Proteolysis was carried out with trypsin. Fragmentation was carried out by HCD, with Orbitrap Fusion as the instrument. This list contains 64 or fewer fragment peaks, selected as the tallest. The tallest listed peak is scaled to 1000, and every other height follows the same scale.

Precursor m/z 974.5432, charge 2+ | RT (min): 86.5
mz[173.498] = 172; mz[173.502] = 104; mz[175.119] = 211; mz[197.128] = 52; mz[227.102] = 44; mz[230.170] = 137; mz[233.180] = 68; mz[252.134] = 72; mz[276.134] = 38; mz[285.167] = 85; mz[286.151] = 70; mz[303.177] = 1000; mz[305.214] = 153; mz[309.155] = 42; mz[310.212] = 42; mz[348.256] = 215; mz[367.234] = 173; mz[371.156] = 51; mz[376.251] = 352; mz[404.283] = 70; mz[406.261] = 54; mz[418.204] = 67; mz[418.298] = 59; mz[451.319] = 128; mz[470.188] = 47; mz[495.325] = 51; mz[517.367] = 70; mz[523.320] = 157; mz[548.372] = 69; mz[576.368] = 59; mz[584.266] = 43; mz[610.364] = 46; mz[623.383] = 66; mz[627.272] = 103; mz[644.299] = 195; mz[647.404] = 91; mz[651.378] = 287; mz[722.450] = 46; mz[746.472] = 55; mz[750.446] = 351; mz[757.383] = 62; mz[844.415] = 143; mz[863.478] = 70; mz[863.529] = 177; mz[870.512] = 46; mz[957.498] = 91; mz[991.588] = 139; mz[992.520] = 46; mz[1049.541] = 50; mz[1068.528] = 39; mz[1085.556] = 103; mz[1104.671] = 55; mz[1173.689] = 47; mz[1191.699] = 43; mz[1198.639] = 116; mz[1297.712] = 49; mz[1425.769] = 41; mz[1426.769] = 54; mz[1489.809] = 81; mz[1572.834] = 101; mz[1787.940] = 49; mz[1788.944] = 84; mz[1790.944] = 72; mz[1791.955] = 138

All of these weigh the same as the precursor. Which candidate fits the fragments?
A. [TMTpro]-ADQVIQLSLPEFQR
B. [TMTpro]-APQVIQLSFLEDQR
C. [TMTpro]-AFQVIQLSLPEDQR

C, that is, [TMTpro]-AFQVIQLSLPEDQR.

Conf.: confident
Explained peaks: y2 = 303.18; b1 = 376.25; b4 = 750.45; b3 = 651.38; a1 = 348.26; y1 = 175.12; y5 = 644.30; b5 = 863.53; b2 = 523.32; tag ion = 305.21; y7 = 844.42; b6 = 991.59; y10 = 1198.64; y5-NH3 = 627.27; y9 = 1085.56; y13 = 1572.83; y8 = 957.50; y2-H2O = 285.17; y2-NH3 = 286.15; y3 = 418.20; a3 = 623.38; y6 = 757.38; b7 = 1104.67; y12 isotope = 1426.77; a2 = 495.33; y11 = 1297.71; int PEDQ = 470.19; b8-H2O = 1173.69; a4 = 722.45; int PE = 227.10; b8 = 1191.70; y12 = 1425.77; y9-NH3 = 1068.53; int FQ = 276.13